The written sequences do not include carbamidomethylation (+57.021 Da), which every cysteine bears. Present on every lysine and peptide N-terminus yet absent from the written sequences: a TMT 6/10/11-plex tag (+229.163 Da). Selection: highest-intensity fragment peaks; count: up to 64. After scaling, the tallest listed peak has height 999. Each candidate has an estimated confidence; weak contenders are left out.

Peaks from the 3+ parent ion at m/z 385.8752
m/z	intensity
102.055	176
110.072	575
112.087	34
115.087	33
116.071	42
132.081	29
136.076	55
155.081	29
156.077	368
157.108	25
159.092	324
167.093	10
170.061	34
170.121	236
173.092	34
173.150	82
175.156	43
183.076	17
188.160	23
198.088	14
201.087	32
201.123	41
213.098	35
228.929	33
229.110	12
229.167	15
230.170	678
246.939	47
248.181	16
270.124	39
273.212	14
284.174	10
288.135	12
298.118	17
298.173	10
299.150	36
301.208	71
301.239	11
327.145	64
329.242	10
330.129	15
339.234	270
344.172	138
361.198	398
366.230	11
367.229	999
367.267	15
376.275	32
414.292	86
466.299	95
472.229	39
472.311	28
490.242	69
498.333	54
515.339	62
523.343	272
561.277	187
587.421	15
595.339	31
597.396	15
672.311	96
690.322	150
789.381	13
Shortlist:
  HVEAEWR (prob. 0.95)
Theoretical neutral mass: 1154.6035 Da | Precursor mass error: +0.2 ppm | Intensity explained: 68% | Bond coverage: 5 of 6 | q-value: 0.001 | Protein's organism: Homo sapiens | Observed mass: 1154.604 Da | Specificity: one end was not made by the enzyme
Fragment assignments: 102.055 [immonium E]; 110.072 [immonium H]; 112.087 [immonium R-17]; 157.108 [y(1)-18]; 159.092 [immonium W]; 173.092 [int EA-28]; 183.076 [int EA-18]; 201.087 [int EA]; 230.170 [whole tag]; 298.173 [b(3)^2]; 330.129 [int EAE]; 339.234 [a(1)]; 344.172 [y(2)-17]; 361.198 [y(2)]; 367.229 [b(1)]; 466.299 [b(2)]; 472.229 [y(3)-18]; 490.242 [y(3)]; 561.277 [y(4)]; 595.339 [b(3)]; 672.311 [y(5)-18]; 690.322 [y(5)]; 789.381 [y(6)]

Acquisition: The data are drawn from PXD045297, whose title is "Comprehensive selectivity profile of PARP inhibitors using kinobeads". Sample origin: Homo sapiens. Lysate mix (HEK293, K-562, placenta, HepG2) incubated with kinobeads and inhibitor dose series (30 uM start, 5-fold dilution); TMT labelled, no offline fractionation, Orbitrap LC-MS/MS. Experimental condition: material: lysate mix of HEK293, K-562, HepG2 cells and placenta; method: kinobeads pull-down, TMT labelled. enzyme=trypsin.